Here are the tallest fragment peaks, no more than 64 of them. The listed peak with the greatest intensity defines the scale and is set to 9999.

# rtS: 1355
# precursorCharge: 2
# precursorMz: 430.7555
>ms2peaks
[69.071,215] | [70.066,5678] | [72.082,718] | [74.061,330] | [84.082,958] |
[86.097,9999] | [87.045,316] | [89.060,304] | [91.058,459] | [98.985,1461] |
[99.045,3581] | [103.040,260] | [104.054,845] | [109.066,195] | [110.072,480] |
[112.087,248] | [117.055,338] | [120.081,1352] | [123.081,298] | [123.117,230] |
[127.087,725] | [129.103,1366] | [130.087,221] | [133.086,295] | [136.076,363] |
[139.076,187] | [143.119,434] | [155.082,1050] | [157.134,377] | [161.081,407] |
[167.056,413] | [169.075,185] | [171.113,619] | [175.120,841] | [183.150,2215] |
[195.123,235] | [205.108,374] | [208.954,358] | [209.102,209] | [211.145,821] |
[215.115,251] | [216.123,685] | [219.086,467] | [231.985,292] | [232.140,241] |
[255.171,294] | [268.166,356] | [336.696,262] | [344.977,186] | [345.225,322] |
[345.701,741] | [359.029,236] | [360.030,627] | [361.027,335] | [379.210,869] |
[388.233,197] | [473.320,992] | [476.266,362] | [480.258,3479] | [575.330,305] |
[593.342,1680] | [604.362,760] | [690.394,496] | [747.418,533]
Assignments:
- 175.12: y1+
- 232.14: y2+
- 379.21: y3+
- 480.26: y4+
- 593.34: y5+
- 690.39: y6+
- 345.70: y6++
- 747.42: y7+
- 171.11: b2+
- 268.17: b3+
- 215.12: y2-NH3+
- 575.33: y5-H2O+
- 336.70: y6-H2O++
- 143.12: a2+
- 127.09: int(GP-CO)
- 155.08: int(GP)
- 183.15: int(PL-CO)
- 211.15: int(PL)
- 70.07: imm. P
- 74.06: imm. T
- 86.10: imm. L/I
- 112.09: imm. R-NH3
- 120.08: imm. F
Best hit: LGPLTFGR, probability 0.99
Calculated mass: 859.4916 Da
Precursor mass error: +5.6 ppm
Explained intensity: 61%
Protein match: ATP-dependent zinc metalloprotease FtsH (ftsH, A0A0K2GB75)
Residues: 513-520
Precursor neutral mass: 859.496 Da
Residues the ladder does not order: none

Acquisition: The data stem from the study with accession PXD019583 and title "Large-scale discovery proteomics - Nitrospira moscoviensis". The sample material stems from Nitrospira moscoviensis. Experimental condition: strain: M-1; genome: NZ_CP011801.1; material: cells; medium: NOB mineral salts medium with nitrite; setting: membrane bioreactor, steady state; extract: membrane protein fraction (DDM solubilised). The proteins underwent trypsin digestion. The spectra were recorded on Q Exactive.